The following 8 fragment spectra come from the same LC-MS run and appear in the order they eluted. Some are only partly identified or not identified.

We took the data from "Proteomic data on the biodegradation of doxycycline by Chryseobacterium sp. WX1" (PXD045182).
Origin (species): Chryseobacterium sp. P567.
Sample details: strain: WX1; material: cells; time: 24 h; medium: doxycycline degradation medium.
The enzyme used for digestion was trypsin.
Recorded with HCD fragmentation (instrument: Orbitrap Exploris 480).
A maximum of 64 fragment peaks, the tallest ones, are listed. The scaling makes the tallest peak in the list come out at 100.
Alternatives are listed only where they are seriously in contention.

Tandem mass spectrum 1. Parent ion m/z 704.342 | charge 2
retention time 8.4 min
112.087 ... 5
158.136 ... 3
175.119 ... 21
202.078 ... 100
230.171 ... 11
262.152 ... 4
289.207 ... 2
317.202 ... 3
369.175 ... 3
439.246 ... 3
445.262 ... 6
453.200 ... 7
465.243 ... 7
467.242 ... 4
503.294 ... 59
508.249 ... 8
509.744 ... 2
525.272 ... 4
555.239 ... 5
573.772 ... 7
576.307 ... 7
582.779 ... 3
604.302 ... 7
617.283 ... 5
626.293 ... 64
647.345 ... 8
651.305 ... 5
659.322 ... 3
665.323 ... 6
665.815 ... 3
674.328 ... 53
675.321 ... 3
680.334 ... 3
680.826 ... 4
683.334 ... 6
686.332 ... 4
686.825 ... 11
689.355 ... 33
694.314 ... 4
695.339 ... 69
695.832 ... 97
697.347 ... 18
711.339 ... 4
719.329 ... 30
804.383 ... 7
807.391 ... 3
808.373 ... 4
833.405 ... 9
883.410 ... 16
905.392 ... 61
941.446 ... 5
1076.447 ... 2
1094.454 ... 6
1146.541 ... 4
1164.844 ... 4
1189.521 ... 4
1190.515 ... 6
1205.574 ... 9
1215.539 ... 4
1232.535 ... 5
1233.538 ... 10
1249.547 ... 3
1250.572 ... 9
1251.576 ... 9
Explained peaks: none made
Interpretation: unassigned

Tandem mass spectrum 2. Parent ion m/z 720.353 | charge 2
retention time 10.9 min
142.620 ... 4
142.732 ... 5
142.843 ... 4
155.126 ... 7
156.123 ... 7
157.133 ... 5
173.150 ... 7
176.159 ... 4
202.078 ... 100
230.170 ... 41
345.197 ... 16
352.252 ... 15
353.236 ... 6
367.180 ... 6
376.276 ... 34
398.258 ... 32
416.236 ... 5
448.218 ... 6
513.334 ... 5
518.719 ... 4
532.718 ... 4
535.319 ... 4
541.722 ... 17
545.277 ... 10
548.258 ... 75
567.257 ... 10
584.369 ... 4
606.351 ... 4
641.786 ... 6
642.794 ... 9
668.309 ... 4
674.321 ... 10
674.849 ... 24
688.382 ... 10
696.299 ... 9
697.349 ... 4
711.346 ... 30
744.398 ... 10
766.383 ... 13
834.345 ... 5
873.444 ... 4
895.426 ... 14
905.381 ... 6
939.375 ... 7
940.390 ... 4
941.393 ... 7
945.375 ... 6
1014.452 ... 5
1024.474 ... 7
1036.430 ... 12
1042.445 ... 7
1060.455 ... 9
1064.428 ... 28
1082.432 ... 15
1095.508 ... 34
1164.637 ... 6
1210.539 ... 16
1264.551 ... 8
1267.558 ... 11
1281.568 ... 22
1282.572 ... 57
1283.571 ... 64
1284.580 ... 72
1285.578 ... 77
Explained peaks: none made
Interpretation: no peptide assigned

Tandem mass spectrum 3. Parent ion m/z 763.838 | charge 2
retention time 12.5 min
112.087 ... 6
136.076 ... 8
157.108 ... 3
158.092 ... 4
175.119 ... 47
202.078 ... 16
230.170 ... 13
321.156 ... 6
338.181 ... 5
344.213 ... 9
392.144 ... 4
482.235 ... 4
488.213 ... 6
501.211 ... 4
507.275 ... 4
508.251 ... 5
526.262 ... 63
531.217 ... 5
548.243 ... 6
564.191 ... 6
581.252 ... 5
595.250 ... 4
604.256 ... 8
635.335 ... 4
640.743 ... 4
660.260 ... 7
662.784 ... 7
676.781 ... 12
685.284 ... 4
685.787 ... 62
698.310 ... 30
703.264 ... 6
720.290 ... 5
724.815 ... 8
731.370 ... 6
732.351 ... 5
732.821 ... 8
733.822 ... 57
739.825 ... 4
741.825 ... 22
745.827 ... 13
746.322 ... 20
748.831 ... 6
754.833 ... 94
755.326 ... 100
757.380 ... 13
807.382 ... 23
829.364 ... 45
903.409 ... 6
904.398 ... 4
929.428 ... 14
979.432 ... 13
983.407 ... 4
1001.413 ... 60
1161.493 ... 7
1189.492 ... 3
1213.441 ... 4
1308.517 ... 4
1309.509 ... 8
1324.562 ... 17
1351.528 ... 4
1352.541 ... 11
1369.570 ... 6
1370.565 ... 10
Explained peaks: y1 175.119 | y2 338.181 | y4 526.262 | y6 698.310 | b1 344.213 | b2 507.275 | b3 635.335 | b5 829.364 | b7 1001.413 | b9 1189.492 | y1-H2O 157.108 | y1-NH3 158.092 | y2-NH3 321.156 | y4-H2O 508.251 | b7-H2O 983.407 | a9 1161.493 | precursor-H2O²⁺ 754.833 | precursor-NH3²⁺ 755.326 | immonium R-NH3 112.087 | immonium Y 136.076 | intact tag 230.170
Interpretation: (+229.16)-NYQGDGDSTYR, carrying a sodium ion in place of a proton (+21.982 Da) at an undetermined site - fairly high, 90%

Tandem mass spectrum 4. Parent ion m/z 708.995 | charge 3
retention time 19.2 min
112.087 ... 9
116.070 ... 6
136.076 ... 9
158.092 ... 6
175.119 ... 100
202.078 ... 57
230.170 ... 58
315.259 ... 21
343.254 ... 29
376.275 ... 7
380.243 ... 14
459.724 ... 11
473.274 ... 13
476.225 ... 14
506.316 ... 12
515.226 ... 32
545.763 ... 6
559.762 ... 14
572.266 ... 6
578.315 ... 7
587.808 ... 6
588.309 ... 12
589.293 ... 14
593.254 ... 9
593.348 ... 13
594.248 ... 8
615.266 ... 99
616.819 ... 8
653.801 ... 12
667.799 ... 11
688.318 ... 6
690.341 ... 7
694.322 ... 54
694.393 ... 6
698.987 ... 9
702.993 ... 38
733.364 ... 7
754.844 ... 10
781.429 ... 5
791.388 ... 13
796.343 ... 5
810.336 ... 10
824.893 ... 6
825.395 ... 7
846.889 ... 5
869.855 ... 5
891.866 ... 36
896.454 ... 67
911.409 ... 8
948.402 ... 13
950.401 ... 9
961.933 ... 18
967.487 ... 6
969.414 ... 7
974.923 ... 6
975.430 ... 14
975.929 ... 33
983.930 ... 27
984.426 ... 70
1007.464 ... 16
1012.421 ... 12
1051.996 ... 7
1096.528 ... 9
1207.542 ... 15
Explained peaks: y1 175.119 | y5 589.293 | y6 690.341 | y7 791.388 | y9 1007.464 | y11²⁺ 615.266 | y15²⁺ 810.336 | y16²⁺ 891.866 | b1 343.254 | b2 506.316 | b3 593.348 | b4 694.393 | b5 781.429 | b6 896.454 | b7 967.487 | y1-NH3 158.092 | y5-NH3 572.266 | a1 315.259 | precursor-H2O³⁺ 702.993 | immonium R-NH3 112.087 | immonium Y 136.076 | intact tag 230.170
Interpretation: (+229.16)-IYSTSDAESETTPSTER and a sodium ion in place of a proton (+21.982 Da), position not fixed by the fragments - fairly high, 90%

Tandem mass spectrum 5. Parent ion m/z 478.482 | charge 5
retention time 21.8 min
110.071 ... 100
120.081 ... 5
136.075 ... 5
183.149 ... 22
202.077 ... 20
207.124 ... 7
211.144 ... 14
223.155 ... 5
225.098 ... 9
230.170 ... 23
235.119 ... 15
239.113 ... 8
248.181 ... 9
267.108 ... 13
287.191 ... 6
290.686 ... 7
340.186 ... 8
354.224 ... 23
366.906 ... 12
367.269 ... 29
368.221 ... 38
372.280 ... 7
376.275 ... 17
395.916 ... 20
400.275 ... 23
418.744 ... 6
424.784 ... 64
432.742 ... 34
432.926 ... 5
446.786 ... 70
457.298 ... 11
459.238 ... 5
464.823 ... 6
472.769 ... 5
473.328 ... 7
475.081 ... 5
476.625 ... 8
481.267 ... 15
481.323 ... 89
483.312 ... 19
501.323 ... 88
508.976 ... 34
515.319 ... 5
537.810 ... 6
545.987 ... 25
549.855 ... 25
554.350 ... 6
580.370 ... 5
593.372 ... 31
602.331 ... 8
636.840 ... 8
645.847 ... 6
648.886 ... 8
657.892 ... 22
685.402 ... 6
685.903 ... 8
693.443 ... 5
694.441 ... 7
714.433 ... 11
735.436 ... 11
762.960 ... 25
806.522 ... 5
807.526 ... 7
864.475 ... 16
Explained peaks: y1 376.275 | y2²⁺ 367.269 | y3²⁺ 424.784 | y4²⁺ 481.323 | y5²⁺ 549.855 | y5³⁺ 366.906 | y6²⁺ 593.372 | y6³⁺ 395.916 | y7²⁺ 657.892 | y8²⁺ 714.433 | y8³⁺ 476.625 | y9²⁺ 762.960 | y9³⁺ 508.976 | b1 287.191 | b2 400.275 | b3 501.323 | b5 735.436 | b5²⁺ 368.221 | b6 864.475 | b6²⁺ 432.742 | b7²⁺ 481.267 | b8²⁺ 537.810 | b9²⁺ 602.331 | b10²⁺ 645.847 | y7-H2O²⁺ 648.886 | b3-H2O 483.312 | b4-H2O 580.370 | b10-H2O²⁺ 636.840 | a2 372.280 | a3 473.328 | precursor-NH3⁵⁺ 475.081 | int. PL-CO 183.149 | int. PH-CO 207.124 | int. PL 211.144 | int. SH 225.098 | int. PH 235.119 | int. HE-CO 239.113 | int. HE 267.108 | int. EPL 340.186 | immonium H 110.071 | intact tag 230.170
Interpretation: (+229.16)-GLTPHEPLESHIDK(+229.16)K(+229.16) - high, 99%
Bond coverage: 13 of 14

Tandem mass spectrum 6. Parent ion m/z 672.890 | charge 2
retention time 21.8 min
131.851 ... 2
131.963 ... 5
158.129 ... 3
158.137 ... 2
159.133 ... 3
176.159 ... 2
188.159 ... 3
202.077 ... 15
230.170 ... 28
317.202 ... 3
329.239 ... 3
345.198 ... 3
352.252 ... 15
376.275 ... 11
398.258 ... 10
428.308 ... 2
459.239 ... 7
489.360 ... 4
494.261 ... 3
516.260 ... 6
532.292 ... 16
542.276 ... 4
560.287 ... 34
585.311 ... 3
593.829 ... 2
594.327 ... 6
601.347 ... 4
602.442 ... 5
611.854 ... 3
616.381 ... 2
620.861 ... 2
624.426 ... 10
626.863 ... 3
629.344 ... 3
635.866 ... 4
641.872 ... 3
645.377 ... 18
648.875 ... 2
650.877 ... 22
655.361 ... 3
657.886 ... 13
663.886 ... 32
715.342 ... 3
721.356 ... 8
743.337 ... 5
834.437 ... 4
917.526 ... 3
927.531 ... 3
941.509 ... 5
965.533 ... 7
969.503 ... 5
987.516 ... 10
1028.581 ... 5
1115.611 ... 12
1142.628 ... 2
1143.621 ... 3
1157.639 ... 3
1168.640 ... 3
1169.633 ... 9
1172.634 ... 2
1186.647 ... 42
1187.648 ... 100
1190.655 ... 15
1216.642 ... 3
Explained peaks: y1 376.275 | y2 489.360 | y3 602.442 | y6 927.531 | y7 1028.581 | b1 317.202 | b5 743.337 | b7 969.503 | a5 715.342 | a7 941.509 | precursor-H2O²⁺ 663.886 | intact tag 230.170
Interpretation: (+229.16)-STSSEILK(+229.16) + a sodium ion in place of a proton (+21.982 Da) (site open) - low, 40%; alternatively none of these - low, 60%

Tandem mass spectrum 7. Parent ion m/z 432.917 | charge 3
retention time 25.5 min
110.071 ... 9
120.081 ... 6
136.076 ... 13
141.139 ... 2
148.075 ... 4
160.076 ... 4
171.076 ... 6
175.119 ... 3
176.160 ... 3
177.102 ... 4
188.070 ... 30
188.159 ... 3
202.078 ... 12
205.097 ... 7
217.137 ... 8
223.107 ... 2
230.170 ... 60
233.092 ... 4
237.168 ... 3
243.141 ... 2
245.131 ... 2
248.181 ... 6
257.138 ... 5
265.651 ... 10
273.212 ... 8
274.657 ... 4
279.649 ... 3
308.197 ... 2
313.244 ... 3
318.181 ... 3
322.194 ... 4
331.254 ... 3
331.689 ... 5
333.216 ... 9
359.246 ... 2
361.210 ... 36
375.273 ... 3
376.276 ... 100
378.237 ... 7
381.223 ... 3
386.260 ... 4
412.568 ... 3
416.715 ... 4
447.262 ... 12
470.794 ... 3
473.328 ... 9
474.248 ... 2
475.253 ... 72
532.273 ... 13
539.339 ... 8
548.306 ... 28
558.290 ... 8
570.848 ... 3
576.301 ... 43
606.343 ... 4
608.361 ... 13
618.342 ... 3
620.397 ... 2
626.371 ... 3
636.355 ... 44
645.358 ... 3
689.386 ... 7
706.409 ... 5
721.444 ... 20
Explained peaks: y1 376.276 | y2 539.339 | y3 608.361 | y4 721.444 | b1 361.210 | b2 475.253 | b3 576.301 | b4 689.386 | y1-NH3 359.246 | b3-H2O 558.290 | a1 333.216 | a2 447.262 | a3 548.306 | int. S(-18.01)Y-CO 205.097 | int. S(-18.01)Y 233.092 | immonium Y 136.076 | intact tag 230.170
Interpretation: (+229.16)-MNTLS(-18.01)YK(+229.16) - fairly high, 90%
Bond coverage: 6 of 6

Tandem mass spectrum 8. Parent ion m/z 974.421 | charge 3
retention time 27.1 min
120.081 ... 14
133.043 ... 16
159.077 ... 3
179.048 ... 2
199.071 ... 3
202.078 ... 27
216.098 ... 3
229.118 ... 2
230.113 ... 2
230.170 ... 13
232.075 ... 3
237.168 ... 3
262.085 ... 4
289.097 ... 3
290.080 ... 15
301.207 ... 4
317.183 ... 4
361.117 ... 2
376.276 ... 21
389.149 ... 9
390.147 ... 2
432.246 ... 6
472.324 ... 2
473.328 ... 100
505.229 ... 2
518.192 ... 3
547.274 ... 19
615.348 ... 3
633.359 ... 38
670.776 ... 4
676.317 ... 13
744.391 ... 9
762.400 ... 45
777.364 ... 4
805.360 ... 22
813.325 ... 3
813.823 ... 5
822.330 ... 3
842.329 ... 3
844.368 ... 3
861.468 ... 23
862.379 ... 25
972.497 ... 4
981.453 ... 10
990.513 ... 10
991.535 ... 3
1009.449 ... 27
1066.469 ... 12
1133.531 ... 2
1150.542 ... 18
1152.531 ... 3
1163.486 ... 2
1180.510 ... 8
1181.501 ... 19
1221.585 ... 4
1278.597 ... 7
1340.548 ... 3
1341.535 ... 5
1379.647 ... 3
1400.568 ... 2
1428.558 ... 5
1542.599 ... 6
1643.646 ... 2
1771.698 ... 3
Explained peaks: y1 376.276 | y2 473.328 | y2²⁺ 237.168 | y3 633.359 | y3²⁺ 317.183 | y4 762.400 | y5 861.468 | y6 990.513 | y7 1150.542 | y8 1221.585 | y9 1278.597 | y10 1379.647 | b1 301.207 | b2 432.246 | b3 547.274 | b4 676.317 | b5 805.360 | b6 862.379 | b7 1009.449 | b8 1066.469 | b9 1181.501 | b10 1341.535 | b11 1428.558 | b12 1542.599 | b13 1643.646 | b15 1771.698 | y3-H2O 615.348 | y4-H2O 744.391 | y6-H2O 972.497 | b6-H2O 844.368 | b9-H2O 1163.486 | a5 777.364 | a7 981.453 | a11 1400.568 | int. TG 159.077 | int. NT 216.098 | int. EV 229.118 | int. TGA 230.113 | int. AC(+57.02) 232.075 | int. C(+57.02)E-CO 262.085 | int. GAC(+57.02) 289.097 | int. C(+57.02)E 290.080 | int. AC(+57.02)E 361.117 | int. C(+57.02)EV 389.149 | int. C(+57.02)EVE 518.192 | immonium F 120.081 | immonium C(cam) 133.043 | intact tag 230.170
Interpretation: (+229.16)-AMDEEGFGN(+0.98)C(+57.02)SNTGAC(+57.02)EVEC(+57.02)PK(+229.16) - medium, 65%; alternatively (+229.16)-AMDEEGFGNC(+57.02)SN(+0.98)TGAC(+57.02)EVEC(+57.02)PK(+229.16) - very low, 25%